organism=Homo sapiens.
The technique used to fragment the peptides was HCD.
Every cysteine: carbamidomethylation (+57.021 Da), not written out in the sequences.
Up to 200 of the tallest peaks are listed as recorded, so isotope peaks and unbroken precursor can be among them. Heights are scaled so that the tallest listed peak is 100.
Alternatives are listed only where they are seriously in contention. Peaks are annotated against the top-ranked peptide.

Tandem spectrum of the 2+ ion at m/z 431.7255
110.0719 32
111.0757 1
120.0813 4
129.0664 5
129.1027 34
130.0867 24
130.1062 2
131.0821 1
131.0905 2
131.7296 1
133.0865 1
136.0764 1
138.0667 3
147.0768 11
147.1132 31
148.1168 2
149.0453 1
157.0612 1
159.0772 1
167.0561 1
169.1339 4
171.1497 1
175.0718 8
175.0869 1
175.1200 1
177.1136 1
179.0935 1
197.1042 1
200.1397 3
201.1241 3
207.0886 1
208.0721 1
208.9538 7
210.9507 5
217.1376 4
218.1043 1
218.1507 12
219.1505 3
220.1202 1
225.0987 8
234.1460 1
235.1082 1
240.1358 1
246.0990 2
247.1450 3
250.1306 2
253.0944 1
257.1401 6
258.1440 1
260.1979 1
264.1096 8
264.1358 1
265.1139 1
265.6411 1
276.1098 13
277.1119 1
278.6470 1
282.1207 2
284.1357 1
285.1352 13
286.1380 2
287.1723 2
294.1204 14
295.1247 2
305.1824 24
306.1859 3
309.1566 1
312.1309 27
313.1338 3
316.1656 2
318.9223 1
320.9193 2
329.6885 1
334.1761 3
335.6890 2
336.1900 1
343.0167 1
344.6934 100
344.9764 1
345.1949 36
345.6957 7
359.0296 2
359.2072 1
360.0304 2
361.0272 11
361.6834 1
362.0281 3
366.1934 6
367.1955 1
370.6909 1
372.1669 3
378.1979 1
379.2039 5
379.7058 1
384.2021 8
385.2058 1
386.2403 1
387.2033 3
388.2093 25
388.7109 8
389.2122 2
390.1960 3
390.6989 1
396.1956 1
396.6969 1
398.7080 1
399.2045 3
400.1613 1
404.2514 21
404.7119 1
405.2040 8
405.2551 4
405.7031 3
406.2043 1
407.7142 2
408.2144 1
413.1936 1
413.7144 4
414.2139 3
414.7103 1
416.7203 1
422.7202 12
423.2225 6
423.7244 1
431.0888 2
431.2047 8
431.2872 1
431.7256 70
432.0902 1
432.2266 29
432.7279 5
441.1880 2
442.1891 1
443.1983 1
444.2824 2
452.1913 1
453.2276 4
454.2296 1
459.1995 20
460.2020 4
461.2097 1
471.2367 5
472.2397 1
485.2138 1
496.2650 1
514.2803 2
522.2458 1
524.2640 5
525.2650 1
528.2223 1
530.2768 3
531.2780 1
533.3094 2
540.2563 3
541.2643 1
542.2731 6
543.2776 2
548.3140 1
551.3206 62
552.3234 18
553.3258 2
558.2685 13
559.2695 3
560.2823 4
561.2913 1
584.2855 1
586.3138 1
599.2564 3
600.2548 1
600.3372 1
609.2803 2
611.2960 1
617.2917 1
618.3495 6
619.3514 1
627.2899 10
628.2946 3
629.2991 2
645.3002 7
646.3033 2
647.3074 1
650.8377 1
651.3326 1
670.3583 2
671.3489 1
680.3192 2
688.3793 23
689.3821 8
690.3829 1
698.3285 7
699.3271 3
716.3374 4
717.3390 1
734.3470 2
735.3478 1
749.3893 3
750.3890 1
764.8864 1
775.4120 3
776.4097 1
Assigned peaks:
110.0719	H immonium
111.0757	H immonium isotope
120.0813	F immonium
129.1027	y1-H2O
130.0867	y1-NH3
130.1062	y1-H2O isotope
131.0821	internal SA-CO
131.0905	y1-NH3 isotope
147.0768	a2
147.1132	y1
148.1168	y1 isotope
157.0612	b2-H2O
159.0772	internal SA
175.0718	b2
197.1042	internal SH-CO
200.1397	y2-H2O
201.1241	y2-NH3
207.0886	internal SH-H2O
218.1507	y2
219.1505	internal FV-CO
225.0987	internal SH
240.1358	internal VSA-H2O
247.1450	internal FV
257.1401	internal HF-CO
258.1440	internal VSA
284.1357	a3
285.1352	internal HF
286.1380	internal HF isotope
287.1723	y3-H2O
294.1204	b3-H2O
295.1247	b3-H2O isotope
305.1824	y3
306.1859	y3 isotope
312.1309	b3
313.1338	b3 isotope
316.1656	internal FVS-H2O
334.1761	internal FVS
335.6890	y6-H2O++
336.1900	y6-H2O++ isotope
344.6934	y6++
345.1949	y6++ isotope
345.6957	y6++ 2nd isotope
372.1669	internal SHF
379.2039	y7-H2O++
379.7058	y7-H2O++ isotope
384.2021	internal HFV
385.2058	internal HFV isotope
386.2403	y4-H2O
388.2093	y7++
388.7109	y7++ isotope
389.2122	y7++ 2nd isotope
404.2514	y4
405.2551	y4 isotope
422.7202	prec-H2O++
423.2225	prec-H2O++ isotope
423.7244	prec-H2O++ 2nd isotope
431.2047	a4
431.7256	prec++
432.2266	prec++ isotope
432.7279	prec++ 2nd isotope
441.1880	b4-H2O
442.1891	b4-H2O isotope
459.1995	b4
460.2020	b4 isotope
461.2097	b4 2nd isotope
471.2367	internal SHFV
472.2397	internal SHFV isotope
530.2768	a5
531.2780	a5 isotope
533.3094	y5-H2O
540.2563	b5-H2O
541.2643	b5-H2O isotope
551.3206	y5
552.3234	y5 isotope
553.3258	y5 2nd isotope
558.2685	b5
559.2695	b5 isotope
627.2899	b6-H2O
628.2946	b6-H2O isotope
629.2991	b6-H2O 2nd isotope
645.3002	b6
646.3033	b6 isotope
647.3074	b6 2nd isotope
671.3489	y6-NH3
688.3793	y6
689.3821	y6 isotope
690.3829	y6 2nd isotope
698.3285	b7-H2O
699.3271	b7-H2O isotope
716.3374	b7
717.3390	b7 isotope
775.4120	y7
776.4097	y7 isotope
Possible peptides:
* SSHFVSAK (firm, 99%)
Modifications: none | Chemical formula: C38H59N11O12 | Theoretical neutral mass: 861.4345 Da | Precursor mass error: +2.3 ppm | Share of listed intensity explained: 81% | Bonds covered: 7 of 7 | From protein: Ras-related protein Rab-28 (RAB28, P51157) | Location: 154-161 | Neutral mass: 861.436 Da